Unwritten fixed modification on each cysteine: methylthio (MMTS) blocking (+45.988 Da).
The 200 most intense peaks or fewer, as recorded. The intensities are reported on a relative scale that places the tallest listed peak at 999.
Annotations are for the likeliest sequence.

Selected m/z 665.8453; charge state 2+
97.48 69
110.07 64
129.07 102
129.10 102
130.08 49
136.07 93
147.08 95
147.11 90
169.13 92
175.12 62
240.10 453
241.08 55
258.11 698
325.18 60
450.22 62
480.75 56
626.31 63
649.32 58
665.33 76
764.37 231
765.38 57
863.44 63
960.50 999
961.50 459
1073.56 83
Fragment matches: 147.11: y1 +K | 450.22: y4 +DST | 764.37: y7 +SNI | 863.44: y8 +V | 960.50: y9 +P | 480.75: y9^2 | 1073.56: y10 +I | 258.11: b2 +EQ | 129.10: y1-H2O | 130.08: y1-NH3 | 240.10: b2-H2O | 241.08: b2-NH3 | 626.31: internal PVSNID | 765.38: y7 13C | 961.50: y9 13C
Match: EQIPVSNIDSTK
Match confidence: 99%
Mods: none
Chemical formula: C56H95N15O22
Calculated mass: 1329.6776 Da
Precursor mass error: -1.2 ppm
Backbone bonds with an ion: 6 of 11
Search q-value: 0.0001
Protein match: Sulfite reductase [NADPH] flavoprotein component (MET10, P39692)
Location: 427-438
Organism: Saccharomyces cerevisiae
Neutral mass: 1329.676 Da

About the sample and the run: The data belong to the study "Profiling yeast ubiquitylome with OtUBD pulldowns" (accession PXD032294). Sample organism: Saccharomyces cerevisiae. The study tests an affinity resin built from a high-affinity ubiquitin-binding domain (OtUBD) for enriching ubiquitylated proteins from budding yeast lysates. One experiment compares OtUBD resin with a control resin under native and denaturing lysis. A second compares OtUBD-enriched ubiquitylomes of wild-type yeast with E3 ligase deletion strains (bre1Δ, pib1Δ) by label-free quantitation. Recorded for this sample: material: whole cell lysate, affinity pulldown eluate; medium: YPD; time: mid-exponential phase. The sample was digested using trypsin. Run on Q Exactive.